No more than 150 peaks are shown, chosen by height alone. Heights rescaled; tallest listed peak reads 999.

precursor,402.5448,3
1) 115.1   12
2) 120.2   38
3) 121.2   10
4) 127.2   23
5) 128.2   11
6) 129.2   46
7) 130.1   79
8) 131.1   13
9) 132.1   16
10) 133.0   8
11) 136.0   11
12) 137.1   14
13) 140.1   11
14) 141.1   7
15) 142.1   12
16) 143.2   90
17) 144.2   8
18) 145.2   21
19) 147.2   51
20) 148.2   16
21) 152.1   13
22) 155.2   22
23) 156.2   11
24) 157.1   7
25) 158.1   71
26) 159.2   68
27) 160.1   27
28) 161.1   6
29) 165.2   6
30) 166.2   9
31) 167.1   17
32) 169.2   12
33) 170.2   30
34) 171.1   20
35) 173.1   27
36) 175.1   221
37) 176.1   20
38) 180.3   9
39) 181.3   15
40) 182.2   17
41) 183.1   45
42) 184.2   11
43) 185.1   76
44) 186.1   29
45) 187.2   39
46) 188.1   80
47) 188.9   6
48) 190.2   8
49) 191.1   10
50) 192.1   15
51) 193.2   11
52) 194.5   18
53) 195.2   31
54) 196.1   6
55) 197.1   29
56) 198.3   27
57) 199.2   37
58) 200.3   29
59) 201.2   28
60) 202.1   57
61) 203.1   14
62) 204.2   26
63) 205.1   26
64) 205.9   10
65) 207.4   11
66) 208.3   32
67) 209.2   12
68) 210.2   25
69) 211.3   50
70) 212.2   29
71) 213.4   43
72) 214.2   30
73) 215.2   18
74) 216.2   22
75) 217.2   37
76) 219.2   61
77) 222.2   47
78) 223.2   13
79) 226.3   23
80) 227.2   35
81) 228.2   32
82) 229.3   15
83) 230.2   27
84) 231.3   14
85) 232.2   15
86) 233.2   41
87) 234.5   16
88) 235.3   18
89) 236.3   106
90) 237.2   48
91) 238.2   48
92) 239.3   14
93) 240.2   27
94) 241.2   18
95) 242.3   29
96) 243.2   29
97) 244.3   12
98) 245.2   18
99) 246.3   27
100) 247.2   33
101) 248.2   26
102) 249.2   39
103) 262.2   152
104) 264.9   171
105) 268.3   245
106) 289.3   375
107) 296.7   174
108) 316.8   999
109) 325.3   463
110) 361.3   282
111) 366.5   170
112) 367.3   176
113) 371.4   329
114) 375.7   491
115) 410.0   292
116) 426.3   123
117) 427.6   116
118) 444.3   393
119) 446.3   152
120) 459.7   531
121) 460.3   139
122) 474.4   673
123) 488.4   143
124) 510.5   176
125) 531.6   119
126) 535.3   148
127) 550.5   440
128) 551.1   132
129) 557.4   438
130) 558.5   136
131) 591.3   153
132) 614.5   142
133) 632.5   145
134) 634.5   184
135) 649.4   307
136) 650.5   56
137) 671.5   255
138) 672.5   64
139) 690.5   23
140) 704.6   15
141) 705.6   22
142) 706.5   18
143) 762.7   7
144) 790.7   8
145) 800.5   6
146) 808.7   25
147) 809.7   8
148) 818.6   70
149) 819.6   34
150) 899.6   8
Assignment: RWTLGGM(ox)VNR
Confidence in the match: 0.98
Calculated monoisotopic mass: 1204.6135 Da
Precursor mass error: -0.8 ppm
Bonds covered: 7 of 9
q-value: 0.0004
Protein: SH3 and PX domain-containing protein 2A (SH3PXD2A, Q5TCZ1)
Protein positions: 254-263
Order taken from the database: R1-T3
Fragment ions: a1 at 129.2; y1-NH3 at 158.1; y1 at 175.1; y4++ at 268.3; y2 at 289.3; y5++ at 296.7; y6++ at 325.3; b7++ at 410.0; b3-H2O at 426.3; b3 at 444.3; b8++ at 459.7; y4 at 535.3; b4 at 557.4; b4 13C at 558.5; b5 at 614.5; y6 at 649.4; y6 13C at 650.5; b6 at 671.5; b6 13C at 672.5; b7 at 818.6; b7 13C at 819.6

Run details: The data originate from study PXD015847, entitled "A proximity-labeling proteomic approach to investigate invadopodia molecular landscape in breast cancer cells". The sample was obtained from Homo sapiens. Sample conditions: strain: MDA-MB-231; material: cells; extract: avidin pulldown of biotinylated proteins. The peptides result from digestion with trypsin. The data come from LTQ Orbitrap Velos. Fragment tolerance: 0.5 m/z.